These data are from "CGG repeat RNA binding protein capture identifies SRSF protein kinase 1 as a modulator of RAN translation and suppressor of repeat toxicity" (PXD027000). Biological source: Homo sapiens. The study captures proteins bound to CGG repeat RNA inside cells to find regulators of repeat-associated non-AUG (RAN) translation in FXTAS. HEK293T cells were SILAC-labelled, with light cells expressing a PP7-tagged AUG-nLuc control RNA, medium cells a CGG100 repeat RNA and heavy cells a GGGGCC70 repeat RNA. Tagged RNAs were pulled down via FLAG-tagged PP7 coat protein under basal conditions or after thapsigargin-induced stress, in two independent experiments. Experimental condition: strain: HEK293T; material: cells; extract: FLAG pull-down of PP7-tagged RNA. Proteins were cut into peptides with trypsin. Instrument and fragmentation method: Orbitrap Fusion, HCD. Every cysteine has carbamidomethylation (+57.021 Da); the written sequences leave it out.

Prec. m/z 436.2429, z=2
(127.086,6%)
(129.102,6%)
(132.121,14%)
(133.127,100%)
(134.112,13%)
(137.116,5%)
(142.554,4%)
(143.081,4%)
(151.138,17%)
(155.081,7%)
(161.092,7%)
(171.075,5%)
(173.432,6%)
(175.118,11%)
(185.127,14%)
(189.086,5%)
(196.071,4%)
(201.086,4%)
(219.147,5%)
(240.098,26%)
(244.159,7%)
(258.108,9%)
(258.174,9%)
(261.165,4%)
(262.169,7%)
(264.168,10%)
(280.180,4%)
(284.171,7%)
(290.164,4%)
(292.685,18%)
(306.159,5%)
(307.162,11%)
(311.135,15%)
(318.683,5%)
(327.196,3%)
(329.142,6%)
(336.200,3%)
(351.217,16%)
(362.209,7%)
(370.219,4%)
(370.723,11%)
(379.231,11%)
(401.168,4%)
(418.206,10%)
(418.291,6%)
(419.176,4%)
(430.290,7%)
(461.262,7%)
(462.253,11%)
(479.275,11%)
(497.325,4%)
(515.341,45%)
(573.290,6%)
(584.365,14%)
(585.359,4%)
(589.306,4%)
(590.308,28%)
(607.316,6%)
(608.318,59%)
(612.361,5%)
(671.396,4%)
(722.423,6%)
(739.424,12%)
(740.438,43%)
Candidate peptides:
#1 MK(+4)EQAEK(+4)	99%
Molecular formula: C35H54[2H]8N10O13S
Precursor mass error: -0.9 ppm
Protein match: CWF19-like protein 2 (CWF19L2, Q2TBE0)
Protein positions: 240-246
Neutral mass: 870.471 Da
Fragment annotation:
* 133.13 = y1-H2O
* 134.11 = y1-NH3
* 151.14 = y1
* 262.17 = y2-H2O
* 264.17 = b2
* 280.18 = y2
* 311.14 = int(EQA-H2O)
* 329.14 = int(EQA)
* 351.22 = y3
* 362.21 = y6-NH3++
* 370.72 = y6++
* 461.26 = y4-H2O
* 462.25 = y4-NH3
* 479.28 = y4
* 590.31 = y5-H2O
* 608.32 = y5
* 722.42 = y6-H2O
* 740.44 = y6